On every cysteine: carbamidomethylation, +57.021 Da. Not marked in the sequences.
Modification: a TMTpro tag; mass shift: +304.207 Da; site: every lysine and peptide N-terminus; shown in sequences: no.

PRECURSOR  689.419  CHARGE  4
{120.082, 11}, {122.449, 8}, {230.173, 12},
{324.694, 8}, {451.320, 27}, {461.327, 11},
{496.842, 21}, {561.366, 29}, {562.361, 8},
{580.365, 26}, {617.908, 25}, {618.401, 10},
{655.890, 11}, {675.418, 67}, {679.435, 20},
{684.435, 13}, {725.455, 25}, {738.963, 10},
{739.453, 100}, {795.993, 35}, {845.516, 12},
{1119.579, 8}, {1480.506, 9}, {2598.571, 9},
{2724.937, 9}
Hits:
#1 KLAAELDQLVIDSAVEK, 99%
Theoretical neutral mass: 2753.6360 Da; Intensity explained: 73%; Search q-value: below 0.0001; Protein match: Arf-GAP with coiled-coil, ANK repeat and PH domain-containing protein (Acap3, Q6NXL5); Species: Mus musculus; Residues whose order the peaks leave open: K1-A3, I11-A14
Assigned peaks:
- y1, 451.320
- b3 2+, 461.327
- b4 2+, 496.842
- b5 2+, 561.366
- y2-H2O, 562.361
- y2, 580.365
- b6 2+, 617.908
- b7 2+, 675.418
- y3, 679.435
- b8 2+, 739.453
- b9 2+, 795.993
- b10 2+, 845.516

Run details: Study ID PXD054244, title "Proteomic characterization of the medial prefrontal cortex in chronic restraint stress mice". The sample derives from Mus musculus. Sample details: material: medial prefrontal cortex. The protease used was trypsin. Run on Orbitrap Fusion Lumos.